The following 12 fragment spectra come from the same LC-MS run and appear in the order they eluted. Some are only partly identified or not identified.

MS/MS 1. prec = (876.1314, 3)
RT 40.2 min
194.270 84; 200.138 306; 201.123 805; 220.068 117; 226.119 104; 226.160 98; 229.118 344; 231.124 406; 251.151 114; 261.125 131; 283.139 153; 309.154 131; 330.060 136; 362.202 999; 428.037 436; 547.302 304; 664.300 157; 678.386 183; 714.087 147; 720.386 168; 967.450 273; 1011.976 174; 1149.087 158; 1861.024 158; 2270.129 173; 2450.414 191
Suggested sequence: DIAKHILKVHQYNVSC(cam)ASSISQK - possible, 60%
Fragment assignments: 362.202 y3, 720.386 y7, 967.450 y9, 229.118 b2, 678.386 b6, 547.302 b5-H2O, 201.123 a2, 200.138 internal AK, 251.151 internal HI

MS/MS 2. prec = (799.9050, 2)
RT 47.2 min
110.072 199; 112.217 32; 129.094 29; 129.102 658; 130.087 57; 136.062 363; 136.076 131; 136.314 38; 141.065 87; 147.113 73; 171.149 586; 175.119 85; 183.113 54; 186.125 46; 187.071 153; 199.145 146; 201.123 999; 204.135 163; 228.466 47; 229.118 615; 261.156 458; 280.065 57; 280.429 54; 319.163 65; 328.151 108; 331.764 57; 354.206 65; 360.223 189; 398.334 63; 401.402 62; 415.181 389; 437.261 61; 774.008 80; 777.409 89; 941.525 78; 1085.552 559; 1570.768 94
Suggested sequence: DLEGVSGPNLQEVGGK - probable, 90%
Modified residues: none
Chemical formula: C67H111N19O26
Cleavages seen: 7 of 15
Fragment assignments: 147.113 y1, 204.135 y2, 261.156 y3, 360.223 y4, 1085.552 y11, 229.118 b2, 415.181 b4, 129.102 y1-H2O, 130.087 y1-NH3, 186.125 y2-H2O, 201.123 a2, 187.071 internal EG

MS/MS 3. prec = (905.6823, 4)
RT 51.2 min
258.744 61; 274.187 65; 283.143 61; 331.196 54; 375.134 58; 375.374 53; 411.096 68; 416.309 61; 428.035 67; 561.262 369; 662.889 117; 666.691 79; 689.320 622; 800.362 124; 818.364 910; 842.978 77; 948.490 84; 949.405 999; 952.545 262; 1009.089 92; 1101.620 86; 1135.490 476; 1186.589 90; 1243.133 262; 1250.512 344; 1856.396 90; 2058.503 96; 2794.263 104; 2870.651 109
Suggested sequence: ILFYTGRIHKIGETHEGASQMDWMEQEQER - possible, 60%
Fragment assignments: 561.262 y4, 689.320 y5, 818.364 y6, 949.405 y7, 1135.490 y8, 1250.512 y9, 1101.620 b9, 800.362 y6-H2O, 375.134 internal QMD

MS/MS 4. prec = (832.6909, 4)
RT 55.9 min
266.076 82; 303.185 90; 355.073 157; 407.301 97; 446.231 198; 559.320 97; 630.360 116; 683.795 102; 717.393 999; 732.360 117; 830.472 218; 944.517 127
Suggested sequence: NVADGYAHNFLIKKGLAVEANASNISALNGQK - possible, 60%
Fragment assignments: 446.231 y4, 559.320 y5, 630.360 y6, 717.393 y7, 830.472 y8, 944.517 y9

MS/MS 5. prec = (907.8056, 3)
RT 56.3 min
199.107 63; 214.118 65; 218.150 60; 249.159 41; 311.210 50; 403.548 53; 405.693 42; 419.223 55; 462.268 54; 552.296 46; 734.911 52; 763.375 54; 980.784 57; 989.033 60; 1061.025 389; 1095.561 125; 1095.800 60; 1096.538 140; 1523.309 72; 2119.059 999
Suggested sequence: VNVAIREGEFERNQTFLDAISNAK - possible, 60%
Fragment assignments: 218.150 y2, 419.223 y4, 214.118 b2, 2119.059 b18, 1095.561 b19++

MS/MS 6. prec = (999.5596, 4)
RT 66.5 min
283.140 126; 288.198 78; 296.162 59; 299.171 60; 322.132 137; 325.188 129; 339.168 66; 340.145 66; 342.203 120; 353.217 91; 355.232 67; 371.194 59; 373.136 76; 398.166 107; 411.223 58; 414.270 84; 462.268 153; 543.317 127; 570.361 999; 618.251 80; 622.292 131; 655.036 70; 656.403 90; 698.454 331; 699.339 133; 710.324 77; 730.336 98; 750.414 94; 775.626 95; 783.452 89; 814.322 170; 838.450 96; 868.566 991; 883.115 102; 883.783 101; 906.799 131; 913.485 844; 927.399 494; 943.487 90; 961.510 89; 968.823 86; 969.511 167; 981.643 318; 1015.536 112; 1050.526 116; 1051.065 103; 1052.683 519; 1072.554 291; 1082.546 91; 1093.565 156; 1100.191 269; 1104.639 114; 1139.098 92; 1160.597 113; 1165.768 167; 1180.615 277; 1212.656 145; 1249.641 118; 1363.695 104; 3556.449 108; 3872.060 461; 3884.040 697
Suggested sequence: HAMGTSDNIPANPKRIVVLTNEGTEALLALGIKPVGAVK - possible, 60%
Fragment assignments: 570.361 y6, 698.454 y7, 868.566 y9, 981.643 y10, 1052.683 y11, 1165.768 y12, 340.145 b3, 814.322 b8, 927.399 b9, 322.132 b3-H2O, 283.140 internal PAN, 325.188 internal NIP, 355.232 internal LALG

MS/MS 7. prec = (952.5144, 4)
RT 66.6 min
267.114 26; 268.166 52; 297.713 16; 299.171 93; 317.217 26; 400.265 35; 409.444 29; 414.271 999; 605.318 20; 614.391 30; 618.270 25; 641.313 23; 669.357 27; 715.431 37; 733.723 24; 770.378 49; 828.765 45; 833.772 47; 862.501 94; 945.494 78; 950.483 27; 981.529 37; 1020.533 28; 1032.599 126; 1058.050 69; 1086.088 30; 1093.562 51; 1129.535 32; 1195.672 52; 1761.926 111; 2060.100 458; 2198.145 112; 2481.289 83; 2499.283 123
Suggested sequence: AQVPITVRTTYGAGFRAAAQHSQSLYGLFTSIPGLK - probable, 90%
Modified residues: none
Chemical formula: C173H272N48O49
Cleavages seen: 10 of 35
Fragment assignments: 317.217 y3, 414.271 y4, 614.391 y6, 715.431 y7, 862.501 y8, 1032.599 y10, 1195.672 y11, 299.171 b3, 2060.100 b20, 2499.283 b24, 833.772 b24+++, 2481.289 b24-H2O, 268.166 internal IPG

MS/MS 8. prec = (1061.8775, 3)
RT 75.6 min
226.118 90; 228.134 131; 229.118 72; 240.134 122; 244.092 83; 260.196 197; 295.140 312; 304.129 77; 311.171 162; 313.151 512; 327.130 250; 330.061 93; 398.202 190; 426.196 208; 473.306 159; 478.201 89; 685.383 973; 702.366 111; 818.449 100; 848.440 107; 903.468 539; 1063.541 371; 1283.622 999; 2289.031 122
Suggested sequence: EVPNTLFQMLLRSSNAVGYTNYPDNVIK - probable, 90%
Modified residues: none
Chemical formula: C142H223N37O44S
Cleavages seen: 6 of 27
Fragment assignments: 260.196 y2, 473.306 y4, 685.383 y6, 1063.541 y9, 1283.622 y11, 229.118 b2, 228.134 internal AVG, 295.140 internal PNT-H2O, 311.171 internal VPN, 313.151 internal PNT, 327.130 internal PDN, 426.196 internal PDNV

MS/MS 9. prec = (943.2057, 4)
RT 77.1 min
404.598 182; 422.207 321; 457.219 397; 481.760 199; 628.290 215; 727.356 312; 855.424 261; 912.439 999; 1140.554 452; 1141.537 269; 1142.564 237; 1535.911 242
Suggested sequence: RPEMNVQGVELLSQYWESVRKYYSEFESGMK - possible, 60%
Fragment assignments: 422.207 y4, 628.290 b5, 727.356 b6, 855.424 b7, 912.439 b8, 1140.554 b10

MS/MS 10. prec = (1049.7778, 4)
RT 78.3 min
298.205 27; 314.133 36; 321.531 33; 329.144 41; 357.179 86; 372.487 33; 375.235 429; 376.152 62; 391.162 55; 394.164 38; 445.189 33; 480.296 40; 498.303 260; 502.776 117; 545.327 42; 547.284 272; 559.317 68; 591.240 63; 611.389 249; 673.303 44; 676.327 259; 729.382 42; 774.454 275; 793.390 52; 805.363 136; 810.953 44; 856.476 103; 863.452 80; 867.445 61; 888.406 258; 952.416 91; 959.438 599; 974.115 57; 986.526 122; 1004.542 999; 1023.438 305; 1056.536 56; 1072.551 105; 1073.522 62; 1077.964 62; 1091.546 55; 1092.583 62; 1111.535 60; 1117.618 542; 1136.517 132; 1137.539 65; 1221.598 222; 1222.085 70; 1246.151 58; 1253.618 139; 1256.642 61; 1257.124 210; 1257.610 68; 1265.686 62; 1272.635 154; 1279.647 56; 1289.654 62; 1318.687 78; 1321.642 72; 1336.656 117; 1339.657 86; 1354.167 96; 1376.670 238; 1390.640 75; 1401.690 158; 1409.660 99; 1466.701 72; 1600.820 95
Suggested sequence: AAQKVLYTEIFVQEAFNEIEAHAKESLIAM(ox)EEGDSLR - probable, 90%
Modified residues: oxidation on M30
Chemical formula: C185H291N47O62S
Cleavages seen: 14 of 36
Fragment assignments: 375.235 y3, 547.284 y5, 676.327 y6, 805.363 y7, 952.416 y8, 1023.438 y9, 1136.517 y10, 1336.656 y12, 1466.701 y26++, 498.303 b5, 611.389 b6, 774.454 b7, 1004.542 b9, 502.776 b9++, 1117.618 b10, 559.317 b10++, 888.406 y8-CH4SO, 959.438 y9-CH4SO, 1272.635 y12-CH4SO, 1401.690 y13-CH4SO, 1600.820 y15-CH4SO, 480.296 b5-H2O, 986.526 b9-H2O, 329.144 internal QEA, 357.179 internal VQE, 376.152 internal YTE-H2O, 391.162 internal FNE, 394.164 internal YTE

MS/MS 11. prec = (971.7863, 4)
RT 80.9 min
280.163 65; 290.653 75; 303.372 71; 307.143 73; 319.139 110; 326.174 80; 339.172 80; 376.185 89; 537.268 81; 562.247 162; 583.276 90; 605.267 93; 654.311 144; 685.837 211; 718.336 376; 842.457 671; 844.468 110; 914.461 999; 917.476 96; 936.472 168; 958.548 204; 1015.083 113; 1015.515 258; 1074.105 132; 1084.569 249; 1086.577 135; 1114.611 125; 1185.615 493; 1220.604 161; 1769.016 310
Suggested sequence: TNVPEHPKRVVVLELGFIDTLLDLGITPVGVADDNK - probable, 90%
Modified residues: none
Chemical formula: C175H287N45O54
Cleavages seen: 9 of 35
Fragment assignments: 376.185 y3, 562.247 y5, 718.336 y7, 914.461 y9, 1015.515 y10, 1185.615 y12, 1769.016 b16, 958.548 b17++, 1015.083 b18++, 1114.611 b20-NH3++, 326.174 internal VPE

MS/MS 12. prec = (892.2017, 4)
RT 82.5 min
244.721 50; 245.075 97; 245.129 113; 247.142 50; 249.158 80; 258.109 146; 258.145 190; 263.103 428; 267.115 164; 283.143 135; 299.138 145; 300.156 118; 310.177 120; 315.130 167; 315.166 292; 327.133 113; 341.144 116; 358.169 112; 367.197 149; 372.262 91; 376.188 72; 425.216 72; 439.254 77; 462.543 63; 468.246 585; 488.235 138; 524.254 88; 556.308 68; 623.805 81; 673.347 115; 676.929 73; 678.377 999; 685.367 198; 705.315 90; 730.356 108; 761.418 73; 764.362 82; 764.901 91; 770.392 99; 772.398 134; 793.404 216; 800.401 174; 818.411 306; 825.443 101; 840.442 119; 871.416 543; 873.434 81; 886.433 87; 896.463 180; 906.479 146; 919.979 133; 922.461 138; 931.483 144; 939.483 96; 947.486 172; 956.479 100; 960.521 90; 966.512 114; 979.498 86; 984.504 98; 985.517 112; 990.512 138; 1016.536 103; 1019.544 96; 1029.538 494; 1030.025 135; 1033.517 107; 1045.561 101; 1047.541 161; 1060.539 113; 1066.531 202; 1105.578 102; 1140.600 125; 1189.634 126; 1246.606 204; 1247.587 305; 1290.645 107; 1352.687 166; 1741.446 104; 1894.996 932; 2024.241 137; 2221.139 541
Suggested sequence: DFLGEKQIEADVYYGIQTLRASENFPITGYK - confident, 99%
Modified residues: none
Chemical formula: C163H245N39O51
Cleavages seen: 15 of 30
Fragment assignments: 310.177 y2, 367.197 y3, 468.246 y4, 678.377 y6, 825.443 y7, 939.483 y8, 1894.996 y17, 1029.538 y18++, 2221.139 y19, 263.103 b2, 376.188 b3, 818.411 b7, 931.483 b8, 1060.539 b9, 1246.606 b11, 623.805 b11++, 673.347 b12++, 1033.517 b27+++, 922.461 y8-NH3, 800.401 b7-H2O, 245.129 internal FP, 258.145 internal EK, 299.138 internal YY-CO, 300.156 internal LGE, 315.166 internal GEK, 327.133 internal YY

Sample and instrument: Experimental condition: organism: Bacillus sp. The peptides result from digestion with trypsin.